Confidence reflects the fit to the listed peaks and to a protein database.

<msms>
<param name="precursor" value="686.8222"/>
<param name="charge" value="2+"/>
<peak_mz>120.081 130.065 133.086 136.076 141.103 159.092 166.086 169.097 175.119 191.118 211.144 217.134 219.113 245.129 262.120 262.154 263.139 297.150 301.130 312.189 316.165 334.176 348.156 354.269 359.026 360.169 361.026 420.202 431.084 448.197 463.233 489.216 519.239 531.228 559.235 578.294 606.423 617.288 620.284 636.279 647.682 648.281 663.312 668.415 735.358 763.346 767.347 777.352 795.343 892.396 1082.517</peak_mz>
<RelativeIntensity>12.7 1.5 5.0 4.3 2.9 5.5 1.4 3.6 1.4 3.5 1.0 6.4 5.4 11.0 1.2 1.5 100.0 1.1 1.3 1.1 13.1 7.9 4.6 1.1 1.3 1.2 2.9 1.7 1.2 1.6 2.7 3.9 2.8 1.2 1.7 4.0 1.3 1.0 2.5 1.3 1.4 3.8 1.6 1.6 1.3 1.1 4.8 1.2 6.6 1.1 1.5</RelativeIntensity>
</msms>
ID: FAEFGGWPFAPF
Confidence: near certain, 99%
Modified residues: none
Precursor mass error: +0.8 ppm
Explained intensity: 76%
Bonds covered: 7 of 11
Protein's organism: Sordaria macrospora
Precursor neutral mass: 1371.630 Da
Labelled peaks: 166.086 -> y1 | 263.139 -> y2 | 334.176 -> y3 | 578.294 -> y5 | 219.113 -> b2 | 348.156 -> b3 | 795.343 -> b7 | 892.396 -> b8 | 245.129 -> y2-H2O | 316.165 -> y3-H2O | 463.233 -> y4-H2O | 191.118 -> a2 | 767.347 -> a7 | 141.103 -> internal AP-CO | 169.097 -> internal AP | 262.120 -> internal FGG | 301.130 -> internal GGW | 448.197 -> internal FGGW | 120.081 -> imm(F) | 159.092 -> imm(W)

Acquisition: The sample was sourced from Sordaria macrospora. Proteins were digested with trypsin. Measured on Q Exactive HF. Multiply charged fragments may be listed at their singly charged m/z, since the data were charge-deconvoluted.